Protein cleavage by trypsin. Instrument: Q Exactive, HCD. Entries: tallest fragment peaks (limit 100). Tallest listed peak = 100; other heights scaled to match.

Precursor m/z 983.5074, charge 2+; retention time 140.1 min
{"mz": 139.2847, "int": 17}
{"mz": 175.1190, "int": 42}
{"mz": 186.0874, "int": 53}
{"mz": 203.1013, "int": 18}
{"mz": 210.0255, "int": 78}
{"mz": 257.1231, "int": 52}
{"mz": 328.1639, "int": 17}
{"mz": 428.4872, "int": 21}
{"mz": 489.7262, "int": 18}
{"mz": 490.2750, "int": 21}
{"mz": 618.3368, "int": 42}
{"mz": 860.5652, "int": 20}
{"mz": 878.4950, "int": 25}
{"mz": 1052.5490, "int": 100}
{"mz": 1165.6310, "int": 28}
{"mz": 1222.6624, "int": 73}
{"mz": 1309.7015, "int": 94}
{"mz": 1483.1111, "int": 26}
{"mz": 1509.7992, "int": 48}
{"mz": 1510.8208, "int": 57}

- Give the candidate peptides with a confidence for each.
  1. GQAAESLSGISSFIGALAMR	99%

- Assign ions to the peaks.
  y10 = 1052.5490 | y13 = 1309.7015 | y12 = 1222.6624 | b2 = 186.0874 | b3 = 257.1231 | y15 = 1509.7992 | y6 = 618.3368 | y1 = 175.1190 | y11 = 1165.6310 | y8 = 878.4950 | y4 = 490.2750 | b4 = 328.1639

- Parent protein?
  Uncharacterized protein (LtaPh_3106600, A0A640KP88, Leishmania tarentolae), residues 278 to 297.

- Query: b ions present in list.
  b2, b3 and b4.